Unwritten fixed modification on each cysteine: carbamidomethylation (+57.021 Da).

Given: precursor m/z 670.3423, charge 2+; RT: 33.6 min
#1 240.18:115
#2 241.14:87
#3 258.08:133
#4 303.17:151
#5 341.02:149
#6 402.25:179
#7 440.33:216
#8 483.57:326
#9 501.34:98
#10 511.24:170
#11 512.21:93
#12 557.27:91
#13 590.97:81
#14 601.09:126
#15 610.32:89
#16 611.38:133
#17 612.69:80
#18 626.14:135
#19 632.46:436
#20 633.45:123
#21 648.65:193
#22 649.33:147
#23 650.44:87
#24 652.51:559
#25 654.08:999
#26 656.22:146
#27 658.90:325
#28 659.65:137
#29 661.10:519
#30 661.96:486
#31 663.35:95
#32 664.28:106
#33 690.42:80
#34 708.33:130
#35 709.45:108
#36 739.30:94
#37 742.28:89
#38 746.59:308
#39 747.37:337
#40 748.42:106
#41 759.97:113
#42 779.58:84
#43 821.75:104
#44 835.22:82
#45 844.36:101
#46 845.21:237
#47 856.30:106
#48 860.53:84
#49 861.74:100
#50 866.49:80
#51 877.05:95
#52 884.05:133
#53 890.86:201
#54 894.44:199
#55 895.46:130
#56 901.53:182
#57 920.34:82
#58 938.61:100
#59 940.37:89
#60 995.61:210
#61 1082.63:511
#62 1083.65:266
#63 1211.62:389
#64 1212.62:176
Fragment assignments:
240.18,b2-H2O
258.08,b2
303.17,y3
402.25,y4
501.34,y5
632.46,y6
633.45,y6 isotope
661.10,parent-H2O 2+
690.42,b6-H2O
708.33,b6
747.37,y7
748.42,y7 isotope
894.44,y8
895.46,y8 isotope
995.61,y9
1082.63,y10
1083.65,y10 isotope
1211.62,y11
1212.62,y11 isotope
Potential peptides:
- KESTFDMVVAGR, 0.90
PTMs: none; Calculated mass: 1338.6602 Da; Precursor error: +7.4 ppm; Explained intensity: 36%; Protein's organism: Cutibacterium granulosum; Observed mass: 1338.670 Da; Residues whose order the peaks leave open: A10-R12

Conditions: Sample from Cutibacterium granulosum DSM 20700. enzyme=trypsin. Instrument: Orbitrap Fusion Lumos; fragmentation: CID. Fragment tolerance: 0.5 m/z.